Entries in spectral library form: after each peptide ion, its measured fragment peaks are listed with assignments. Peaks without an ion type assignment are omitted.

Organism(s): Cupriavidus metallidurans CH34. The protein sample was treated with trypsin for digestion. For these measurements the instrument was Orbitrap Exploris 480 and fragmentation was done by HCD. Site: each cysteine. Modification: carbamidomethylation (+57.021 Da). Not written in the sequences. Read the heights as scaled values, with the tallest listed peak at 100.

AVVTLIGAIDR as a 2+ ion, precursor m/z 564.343
143.118 83 a2
157.133 3 AI-CO internal
158.092 4 y1-NH3
171.113 93 b2
171.150 2 VV-CO internal
173.129 7 VT-CO internal
175.119 50 y1
183.112 11 VT-H2O internal
185.129 4 AI internal
187.144 10 TL-CO internal
197.128 2 TL-H2O internal
199.144 3 VV internal
199.180 6 LI-CO internal
201.123 22 VT internal
215.138 12 TL internal
227.176 3 LI internal
242.149 7 IGA internal
270.181 19 b3
273.118 9 y2-NH3
282.180 4 VVT-H2O internal
284.197 3 LIG internal
290.146 6 y2
296.196 18 VTL-H2O internal
300.192 3 VVT internal
314.207 5 VTL internal
322.691 2 y6++
353.218 27 b4-H2O
355.232 3 LIGA internal
357.176 3 GAID internal
371.228 16 b4
385.245 7 TLIG internal
386.204 4 y3-NH3
403.231 7 y3
466.302 11 b5-H2O
474.267 13 y4
484.315 3 b5
514.265 4 y5-NH3
531.288 100 y5
627.348 3 y6-NH3
644.372 95 y6
757.456 45 y7
840.489 2 y8-H2O
858.504 93 y8
957.571 48 y9
Match probability: 99%